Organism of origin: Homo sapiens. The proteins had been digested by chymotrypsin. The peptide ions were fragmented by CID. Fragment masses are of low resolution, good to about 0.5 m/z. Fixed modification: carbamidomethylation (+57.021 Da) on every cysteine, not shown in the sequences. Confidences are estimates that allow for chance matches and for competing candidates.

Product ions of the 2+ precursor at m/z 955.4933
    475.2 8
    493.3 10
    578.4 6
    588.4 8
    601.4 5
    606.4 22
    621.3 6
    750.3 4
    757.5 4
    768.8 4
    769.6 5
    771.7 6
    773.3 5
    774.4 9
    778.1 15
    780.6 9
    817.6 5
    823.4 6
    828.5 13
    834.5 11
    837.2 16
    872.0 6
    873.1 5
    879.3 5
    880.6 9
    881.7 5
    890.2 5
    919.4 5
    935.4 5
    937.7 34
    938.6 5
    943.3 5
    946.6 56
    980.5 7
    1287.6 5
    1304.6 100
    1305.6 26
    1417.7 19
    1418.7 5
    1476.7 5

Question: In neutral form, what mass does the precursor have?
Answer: Taking the proton mass 1.00728 off the m/z and then multiplying by 2 gives 1908.972 Da.

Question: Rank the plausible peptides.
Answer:
  EILHLPNLTEEQRNGF - very strong

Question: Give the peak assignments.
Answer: 1304.6 = y11 | 946.6 = parent-H2O++ | 1305.6 = y11 M+1 | 606.4 = b5 | 1417.7 = y12 | 778.1 = y13++ | 834.5 = y14++ | 493.3 = y4 or b4 | 588.4 = b5-H2O | 980.5 = y8 | 621.3 = y5 | 578.4 = a5 | 1418.7 = y12 M+1 | 879.3 = y7 | 817.6 = b7 | 1287.6 = y11-NH3 | 750.3 = y6

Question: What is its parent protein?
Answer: Immunoglobulin G-binding protein A (spa, P38507, Staphylococcus aureus), residues 284 to 299.